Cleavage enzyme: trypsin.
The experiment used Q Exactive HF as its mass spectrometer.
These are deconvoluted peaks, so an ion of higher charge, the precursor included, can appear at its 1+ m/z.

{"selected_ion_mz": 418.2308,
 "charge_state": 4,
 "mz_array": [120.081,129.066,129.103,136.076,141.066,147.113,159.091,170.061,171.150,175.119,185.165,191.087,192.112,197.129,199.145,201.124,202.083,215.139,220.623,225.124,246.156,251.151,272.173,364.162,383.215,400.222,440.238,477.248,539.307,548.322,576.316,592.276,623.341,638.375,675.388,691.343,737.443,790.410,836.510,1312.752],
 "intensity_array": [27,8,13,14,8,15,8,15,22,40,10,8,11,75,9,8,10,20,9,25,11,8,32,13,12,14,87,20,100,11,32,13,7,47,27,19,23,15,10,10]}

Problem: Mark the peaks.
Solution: 171.150 internal-VV-CO, 175.119 y1, 192.112 y3^2+, 199.145 internal-VV, 215.139 a2, 220.623 y4^2+, 225.124 b2-H2O, 246.156 y2, 251.151 internal-HL, 364.162 internal-PEH, 383.215 y3, 440.238 y4, 477.248 internal-PEHL, 539.307 y5, 576.316 internal-PEHLV, 638.375 y6, 675.388 internal-PEHLVV, 737.443 y7, 836.510 y8, 1312.752 y12

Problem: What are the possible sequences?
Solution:
  ELDPEHLVVVVGHAR - 99%

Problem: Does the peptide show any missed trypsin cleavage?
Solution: Count: 0.

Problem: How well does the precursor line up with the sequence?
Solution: The calculated value is m/z 418.2310, and the resulting error is -0.4 ppm.